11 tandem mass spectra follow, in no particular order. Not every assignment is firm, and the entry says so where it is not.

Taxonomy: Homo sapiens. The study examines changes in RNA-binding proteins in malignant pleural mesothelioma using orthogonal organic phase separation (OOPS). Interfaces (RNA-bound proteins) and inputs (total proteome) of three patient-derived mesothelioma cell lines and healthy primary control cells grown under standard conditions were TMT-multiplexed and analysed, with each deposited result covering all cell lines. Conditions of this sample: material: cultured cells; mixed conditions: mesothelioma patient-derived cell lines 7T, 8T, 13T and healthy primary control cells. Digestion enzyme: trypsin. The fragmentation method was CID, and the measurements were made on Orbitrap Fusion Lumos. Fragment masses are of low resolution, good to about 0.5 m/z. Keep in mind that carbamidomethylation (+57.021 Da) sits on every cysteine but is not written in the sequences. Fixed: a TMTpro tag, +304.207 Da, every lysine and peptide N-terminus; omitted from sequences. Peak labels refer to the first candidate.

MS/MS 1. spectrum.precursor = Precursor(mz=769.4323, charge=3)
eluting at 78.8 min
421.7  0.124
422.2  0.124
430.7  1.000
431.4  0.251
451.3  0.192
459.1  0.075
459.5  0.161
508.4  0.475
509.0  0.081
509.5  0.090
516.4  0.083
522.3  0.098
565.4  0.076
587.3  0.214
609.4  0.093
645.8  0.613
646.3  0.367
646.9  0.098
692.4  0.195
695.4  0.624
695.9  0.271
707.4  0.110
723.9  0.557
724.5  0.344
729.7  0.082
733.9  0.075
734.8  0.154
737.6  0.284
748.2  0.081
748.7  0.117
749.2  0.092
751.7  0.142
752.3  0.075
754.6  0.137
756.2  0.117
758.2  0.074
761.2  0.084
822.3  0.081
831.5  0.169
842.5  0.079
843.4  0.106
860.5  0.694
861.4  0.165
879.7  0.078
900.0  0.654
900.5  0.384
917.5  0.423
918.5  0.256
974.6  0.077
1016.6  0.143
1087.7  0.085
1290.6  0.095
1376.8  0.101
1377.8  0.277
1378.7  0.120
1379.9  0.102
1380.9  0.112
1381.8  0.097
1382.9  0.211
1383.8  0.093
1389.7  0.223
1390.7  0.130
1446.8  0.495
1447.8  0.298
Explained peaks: y1 at 451.3; y2 at 508.4; y3 at 609.4; y6 at 860.5; y6²⁺ at 430.7; y7 at 917.5; y7²⁺ at 459.1; y8 at 1016.6; y8²⁺ at 509.0; b4 at 692.4; b10 at 1290.6; b10²⁺ at 645.8; b11 at 1389.7; b11²⁺ at 695.4; b12 at 1446.8; b12²⁺ at 723.9; b16²⁺ at 900.0; y6-H2O at 842.5; b9-H2O²⁺ at 587.3; y6+i at 861.4; y7+i at 918.5; b11+i at 1390.7; b12+i at 1447.8
Assignment: AGMQPGLTMVVGPPGTGK
Reliability: 0.90
Modified residues: only the fixed ones; Matched intensity: 57%; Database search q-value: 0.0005; Species: Homo sapiens

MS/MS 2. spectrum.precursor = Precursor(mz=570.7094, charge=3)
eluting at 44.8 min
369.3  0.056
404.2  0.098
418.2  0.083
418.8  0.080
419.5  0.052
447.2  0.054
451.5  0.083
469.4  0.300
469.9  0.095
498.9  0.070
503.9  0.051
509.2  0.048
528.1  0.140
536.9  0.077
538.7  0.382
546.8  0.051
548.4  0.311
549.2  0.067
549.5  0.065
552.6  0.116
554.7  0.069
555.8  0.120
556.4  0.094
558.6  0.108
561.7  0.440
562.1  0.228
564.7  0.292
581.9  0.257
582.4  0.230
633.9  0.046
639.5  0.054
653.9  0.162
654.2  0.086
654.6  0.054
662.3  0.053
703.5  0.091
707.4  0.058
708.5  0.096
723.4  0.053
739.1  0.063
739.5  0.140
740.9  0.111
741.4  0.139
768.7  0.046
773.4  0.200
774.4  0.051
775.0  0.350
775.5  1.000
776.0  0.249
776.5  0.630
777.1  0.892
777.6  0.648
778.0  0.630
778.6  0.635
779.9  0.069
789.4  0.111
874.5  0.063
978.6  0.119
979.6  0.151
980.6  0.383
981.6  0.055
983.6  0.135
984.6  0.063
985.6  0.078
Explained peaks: y1 at 451.5; y2 at 548.4; y4 at 773.4; y5 at 874.5; y6²⁺ at 653.9; b1 at 404.2; b2²⁺ at 418.8; b3²⁺ at 469.4; b5²⁺ at 581.9; precursor-H2O³⁺ at 564.7; y4+i at 774.4
Assignment: VKTPQPK
Reliability: 0.90
Modified residues: only the fixed ones; Matched intensity: 16%; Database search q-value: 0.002; Species: Homo sapiens

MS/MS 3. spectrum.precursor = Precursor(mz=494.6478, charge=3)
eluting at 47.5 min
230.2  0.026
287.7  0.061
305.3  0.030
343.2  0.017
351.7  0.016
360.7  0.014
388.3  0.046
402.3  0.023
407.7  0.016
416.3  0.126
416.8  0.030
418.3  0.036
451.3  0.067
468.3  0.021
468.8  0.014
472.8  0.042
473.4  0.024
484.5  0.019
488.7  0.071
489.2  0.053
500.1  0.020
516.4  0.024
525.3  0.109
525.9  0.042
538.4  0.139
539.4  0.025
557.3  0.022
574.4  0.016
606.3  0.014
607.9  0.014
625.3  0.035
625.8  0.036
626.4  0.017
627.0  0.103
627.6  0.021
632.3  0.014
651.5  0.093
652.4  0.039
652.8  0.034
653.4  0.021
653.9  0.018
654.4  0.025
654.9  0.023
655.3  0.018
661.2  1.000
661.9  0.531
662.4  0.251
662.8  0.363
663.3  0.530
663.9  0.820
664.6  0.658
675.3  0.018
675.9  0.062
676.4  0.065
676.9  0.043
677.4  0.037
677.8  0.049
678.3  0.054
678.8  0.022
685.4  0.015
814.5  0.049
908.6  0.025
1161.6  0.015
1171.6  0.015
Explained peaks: y1 at 451.3; y2 at 538.4; y3 at 651.5; y5 at 908.6; b1 at 418.3; b2²⁺ at 287.7; b4²⁺ at 416.3; b5²⁺ at 472.8; b6²⁺ at 516.4; b2-NH3 at 557.3; b4-NH3 at 814.5; y2+i at 539.4; y3+i at 652.4
Assignment: LRQELSK
Reliability: 0.45
Other candidates: IRQELSK (0.45)

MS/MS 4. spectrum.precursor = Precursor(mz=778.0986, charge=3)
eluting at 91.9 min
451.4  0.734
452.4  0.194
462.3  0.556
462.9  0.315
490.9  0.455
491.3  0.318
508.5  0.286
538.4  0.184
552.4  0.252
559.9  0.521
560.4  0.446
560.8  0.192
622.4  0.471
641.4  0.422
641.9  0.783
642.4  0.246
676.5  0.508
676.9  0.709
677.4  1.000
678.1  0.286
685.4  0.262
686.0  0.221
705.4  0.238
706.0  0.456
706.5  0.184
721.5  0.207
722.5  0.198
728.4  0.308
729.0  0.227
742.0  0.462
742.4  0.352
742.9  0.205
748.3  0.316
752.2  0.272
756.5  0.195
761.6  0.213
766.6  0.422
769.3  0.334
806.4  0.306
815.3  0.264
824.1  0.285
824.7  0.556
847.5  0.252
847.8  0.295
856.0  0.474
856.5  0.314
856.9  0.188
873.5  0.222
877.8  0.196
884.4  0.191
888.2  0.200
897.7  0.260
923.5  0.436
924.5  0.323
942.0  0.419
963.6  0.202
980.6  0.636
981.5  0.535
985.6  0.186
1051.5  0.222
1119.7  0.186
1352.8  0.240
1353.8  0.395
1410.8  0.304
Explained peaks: y1 at 451.4; y5 at 923.5; y5²⁺ at 462.3; y6 at 980.6; y6²⁺ at 490.9; y7 at 1051.5; y13²⁺ at 884.4; b7²⁺ at 559.9; b8²⁺ at 641.4; b9 at 1352.8; b9²⁺ at 676.9; b10²⁺ at 705.4; b13²⁺ at 877.8; y6-NH3 at 963.6; y1+i at 452.4; y5+i at 924.5
Assignment: YPLLLDVYAGPCSQK
Reliability: 0.90
Modified residues: only the fixed ones; Matched intensity: 28%; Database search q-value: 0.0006; Species: Homo sapiens

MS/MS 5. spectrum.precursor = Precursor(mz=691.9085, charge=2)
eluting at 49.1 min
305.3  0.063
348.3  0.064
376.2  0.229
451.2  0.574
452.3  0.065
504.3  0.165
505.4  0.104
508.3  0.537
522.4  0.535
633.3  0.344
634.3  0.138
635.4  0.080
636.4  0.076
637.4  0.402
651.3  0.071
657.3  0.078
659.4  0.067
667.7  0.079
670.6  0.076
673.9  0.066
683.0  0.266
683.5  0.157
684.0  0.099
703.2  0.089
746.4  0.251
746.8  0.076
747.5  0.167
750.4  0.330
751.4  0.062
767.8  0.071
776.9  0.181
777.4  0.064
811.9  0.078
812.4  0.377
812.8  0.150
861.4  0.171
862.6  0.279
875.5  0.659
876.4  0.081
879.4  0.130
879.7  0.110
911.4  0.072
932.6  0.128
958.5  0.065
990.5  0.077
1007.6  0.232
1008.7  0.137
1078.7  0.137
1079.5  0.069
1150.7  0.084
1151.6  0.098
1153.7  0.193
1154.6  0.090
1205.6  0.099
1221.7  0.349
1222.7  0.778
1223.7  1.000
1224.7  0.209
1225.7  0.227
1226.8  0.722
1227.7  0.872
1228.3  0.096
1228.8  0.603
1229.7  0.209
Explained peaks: y1 at 451.2; y2 at 508.3; y3 at 637.4; y4 at 750.4; y5 at 879.4; y6 at 1007.6; b1 at 376.2; b2 at 504.3; b3 at 633.3; b4 at 746.4; b5 at 875.5; b6 at 932.6; y5-H2O at 861.4; y5-NH3 at 862.6; y6-NH3 at 990.5; a1 at 348.3; precursor-H2O²⁺ at 683.0; y1+i at 452.3; b3+i at 634.3; y4+i at 751.4; b5+i at 876.4; y6+i at 1008.7
Assignment: AQELEGK
Reliability: 0.99
Modified residues: only the fixed ones; Matched intensity: 37%; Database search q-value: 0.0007; Species: Homo sapiens

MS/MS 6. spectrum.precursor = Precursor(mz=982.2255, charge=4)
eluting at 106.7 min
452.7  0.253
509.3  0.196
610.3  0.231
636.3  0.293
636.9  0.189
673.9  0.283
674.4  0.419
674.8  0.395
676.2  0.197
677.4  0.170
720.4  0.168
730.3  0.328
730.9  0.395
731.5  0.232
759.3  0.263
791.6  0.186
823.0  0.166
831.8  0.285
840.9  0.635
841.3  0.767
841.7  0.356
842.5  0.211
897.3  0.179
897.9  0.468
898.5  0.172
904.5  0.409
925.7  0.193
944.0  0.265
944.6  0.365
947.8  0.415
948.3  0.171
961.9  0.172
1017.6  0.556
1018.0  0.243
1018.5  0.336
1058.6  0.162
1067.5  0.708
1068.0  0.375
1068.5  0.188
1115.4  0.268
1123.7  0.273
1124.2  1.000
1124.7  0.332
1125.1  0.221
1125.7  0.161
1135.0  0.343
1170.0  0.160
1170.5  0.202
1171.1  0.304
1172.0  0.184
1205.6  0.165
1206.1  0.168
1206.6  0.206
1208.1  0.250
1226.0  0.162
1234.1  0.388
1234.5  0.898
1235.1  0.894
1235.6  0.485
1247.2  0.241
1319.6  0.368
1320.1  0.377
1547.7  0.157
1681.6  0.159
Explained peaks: y15²⁺ at 840.9; y16²⁺ at 897.3; y21²⁺ at 1170.5; y22²⁺ at 1205.6; y23²⁺ at 1234.5; b4 at 720.4; b5 at 791.6; b6 at 904.5; b17²⁺ at 944.0; b19²⁺ at 1067.5; b20²⁺ at 1123.7; b22²⁺ at 1208.1; b7 or b18²⁺ at 1017.6
Assignment: DQTAALLNSAGLGAADLFVLPANCGSSDGCEELER
Reliability: 0.90
Modified residues: only the fixed ones; Matched intensity: 24%; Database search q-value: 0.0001; Species: Homo sapiens

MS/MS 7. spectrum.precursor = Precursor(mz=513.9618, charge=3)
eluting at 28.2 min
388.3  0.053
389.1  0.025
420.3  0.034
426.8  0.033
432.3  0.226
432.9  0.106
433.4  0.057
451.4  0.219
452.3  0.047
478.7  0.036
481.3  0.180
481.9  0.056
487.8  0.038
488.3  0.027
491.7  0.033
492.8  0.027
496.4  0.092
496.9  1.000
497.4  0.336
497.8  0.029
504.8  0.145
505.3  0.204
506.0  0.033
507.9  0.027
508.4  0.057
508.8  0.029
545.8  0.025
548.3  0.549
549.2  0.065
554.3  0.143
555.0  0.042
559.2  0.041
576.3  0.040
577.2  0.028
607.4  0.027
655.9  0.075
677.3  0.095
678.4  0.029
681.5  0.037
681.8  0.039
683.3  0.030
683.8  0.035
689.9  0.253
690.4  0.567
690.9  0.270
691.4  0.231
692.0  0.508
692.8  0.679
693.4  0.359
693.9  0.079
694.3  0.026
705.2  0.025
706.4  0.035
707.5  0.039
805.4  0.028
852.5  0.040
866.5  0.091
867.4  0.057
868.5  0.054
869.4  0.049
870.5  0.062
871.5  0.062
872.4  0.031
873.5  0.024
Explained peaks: y1 at 451.4; y2 at 607.4; y4²⁺ at 432.3; y5²⁺ at 496.9; y6²⁺ at 554.3; b2 at 548.3; b3 at 677.3; b4 at 805.4; y1+i at 452.3; b2+i at 549.2; b3+i at 678.4
Assignment: QDEQQRK
Reliability: 0.98
Modified residues: only the fixed ones; Matched intensity: 30%; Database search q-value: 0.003; Species: Homo sapiens

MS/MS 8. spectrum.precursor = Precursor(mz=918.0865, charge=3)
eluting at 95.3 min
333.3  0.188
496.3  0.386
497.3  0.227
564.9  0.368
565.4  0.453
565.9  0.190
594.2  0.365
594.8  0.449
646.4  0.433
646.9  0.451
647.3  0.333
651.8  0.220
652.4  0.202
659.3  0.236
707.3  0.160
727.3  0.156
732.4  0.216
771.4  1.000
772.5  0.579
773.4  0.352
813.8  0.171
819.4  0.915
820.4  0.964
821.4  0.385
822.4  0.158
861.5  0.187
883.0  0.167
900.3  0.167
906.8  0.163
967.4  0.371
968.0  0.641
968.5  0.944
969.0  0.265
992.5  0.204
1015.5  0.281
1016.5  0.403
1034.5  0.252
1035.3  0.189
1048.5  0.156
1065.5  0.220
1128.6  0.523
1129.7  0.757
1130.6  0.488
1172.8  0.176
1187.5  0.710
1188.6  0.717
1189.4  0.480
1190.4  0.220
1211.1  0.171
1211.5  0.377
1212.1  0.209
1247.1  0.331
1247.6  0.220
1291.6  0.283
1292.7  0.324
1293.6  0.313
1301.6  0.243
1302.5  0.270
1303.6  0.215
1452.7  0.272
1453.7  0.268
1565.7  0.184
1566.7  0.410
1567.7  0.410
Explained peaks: y3 at 333.3; y4 at 496.3; y5 at 659.3; y6 at 819.4; y10 at 1187.5; y10²⁺ at 594.2; y11 at 1301.6; y11²⁺ at 651.8; b4 at 771.4; b6 at 1015.5; b7 at 1128.6; b8 at 1291.6; b10 at 1565.7; b14²⁺ at 967.4; b4+i at 772.5
Assignment: FSTMPFLYCNPGDVCYYASR
Reliability: 0.99
Modified residues: only the fixed ones; Matched intensity: 29%; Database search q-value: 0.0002; Species: Homo sapiens

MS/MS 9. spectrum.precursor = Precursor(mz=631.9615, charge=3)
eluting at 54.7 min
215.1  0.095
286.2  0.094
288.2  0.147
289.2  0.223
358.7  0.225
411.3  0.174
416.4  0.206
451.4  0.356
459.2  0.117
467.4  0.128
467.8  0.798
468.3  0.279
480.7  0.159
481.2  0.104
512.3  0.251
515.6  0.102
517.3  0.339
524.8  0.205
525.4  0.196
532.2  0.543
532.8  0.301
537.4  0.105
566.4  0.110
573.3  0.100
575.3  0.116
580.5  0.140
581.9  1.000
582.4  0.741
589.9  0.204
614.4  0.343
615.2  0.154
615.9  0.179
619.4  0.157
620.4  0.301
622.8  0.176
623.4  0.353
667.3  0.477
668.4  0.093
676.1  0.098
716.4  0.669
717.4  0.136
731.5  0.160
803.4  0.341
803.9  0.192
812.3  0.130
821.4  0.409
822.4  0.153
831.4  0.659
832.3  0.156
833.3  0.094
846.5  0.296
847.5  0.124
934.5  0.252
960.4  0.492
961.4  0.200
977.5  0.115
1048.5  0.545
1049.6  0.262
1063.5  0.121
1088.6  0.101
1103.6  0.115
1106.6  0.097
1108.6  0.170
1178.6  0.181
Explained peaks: y2 at 289.2; y4 at 459.2; y5 at 619.4; y6 at 716.4; y6²⁺ at 358.7; y7 at 831.4; y7²⁺ at 416.4; y8 at 960.4; y8²⁺ at 480.7; y9²⁺ at 537.4; y11²⁺ at 614.4; b3 at 667.3; b5 at 821.4; b6 at 934.5; b6²⁺ at 467.8; b7 at 1063.5; b7²⁺ at 532.2; b8 at 1178.6; b8²⁺ at 589.9; b12²⁺ or b5-H2O at 803.4; b3+i at 668.4; y6+i at 717.4; b5+i at 822.4; y7+i at 832.3; y8+i at 961.4
Assignment: SCDPGLEDPCGLNR
Reliability: 0.99
Modified residues: only the fixed ones; Matched intensity: 46%; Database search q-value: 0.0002; Species: Homo sapiens

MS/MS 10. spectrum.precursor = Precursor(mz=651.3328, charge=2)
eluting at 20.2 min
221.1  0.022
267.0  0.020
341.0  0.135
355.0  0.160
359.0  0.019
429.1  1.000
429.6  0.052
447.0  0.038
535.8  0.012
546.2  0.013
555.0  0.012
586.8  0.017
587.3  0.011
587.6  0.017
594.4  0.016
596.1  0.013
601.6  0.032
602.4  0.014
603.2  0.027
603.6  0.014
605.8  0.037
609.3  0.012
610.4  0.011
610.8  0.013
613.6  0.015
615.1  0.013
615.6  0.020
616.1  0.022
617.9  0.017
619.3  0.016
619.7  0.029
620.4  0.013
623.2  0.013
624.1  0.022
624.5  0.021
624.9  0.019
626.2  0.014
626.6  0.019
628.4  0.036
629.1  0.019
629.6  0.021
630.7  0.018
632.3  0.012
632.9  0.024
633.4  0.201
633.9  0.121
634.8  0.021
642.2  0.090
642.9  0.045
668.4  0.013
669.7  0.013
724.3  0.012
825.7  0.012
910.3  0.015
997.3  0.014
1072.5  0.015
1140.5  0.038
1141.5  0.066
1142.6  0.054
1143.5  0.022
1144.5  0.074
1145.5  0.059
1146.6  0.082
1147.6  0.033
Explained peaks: precursor-H2O²⁺ at 642.2
Assignment: SASSSTSSQR
Reliability: 0.90
Modified residues: only the fixed ones; Matched intensity: 3%; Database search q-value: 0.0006; Species: Homo sapiens

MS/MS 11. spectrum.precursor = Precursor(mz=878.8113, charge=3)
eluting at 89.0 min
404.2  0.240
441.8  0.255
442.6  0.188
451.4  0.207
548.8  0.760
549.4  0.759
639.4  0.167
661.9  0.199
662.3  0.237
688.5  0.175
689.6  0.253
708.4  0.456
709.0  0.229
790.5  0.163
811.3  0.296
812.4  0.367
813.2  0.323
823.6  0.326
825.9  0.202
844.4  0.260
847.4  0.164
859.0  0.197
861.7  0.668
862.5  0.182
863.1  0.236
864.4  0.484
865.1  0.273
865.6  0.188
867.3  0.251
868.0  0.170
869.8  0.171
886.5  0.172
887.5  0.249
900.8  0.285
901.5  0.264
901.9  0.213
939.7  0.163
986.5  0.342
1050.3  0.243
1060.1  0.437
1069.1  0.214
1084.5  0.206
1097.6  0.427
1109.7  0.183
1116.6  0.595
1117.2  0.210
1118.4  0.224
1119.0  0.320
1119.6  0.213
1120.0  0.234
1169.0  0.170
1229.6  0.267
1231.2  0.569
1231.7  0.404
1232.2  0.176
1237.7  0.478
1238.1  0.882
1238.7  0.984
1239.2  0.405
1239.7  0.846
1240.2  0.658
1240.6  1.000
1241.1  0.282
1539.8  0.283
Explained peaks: y7²⁺ at 441.8; y9²⁺ at 548.8; y17²⁺ at 986.5; y19²⁺ at 1116.6; b1 at 404.2; b7 at 1109.7; y5-NH3 at 639.4; b13-H2O²⁺ at 868.0
Assignment: VLFICTANVTDTIPEPLRDR
Reliability: 0.90
Modified residues: only the fixed ones; Matched intensity: 13%; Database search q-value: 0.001; Species: Homo sapiens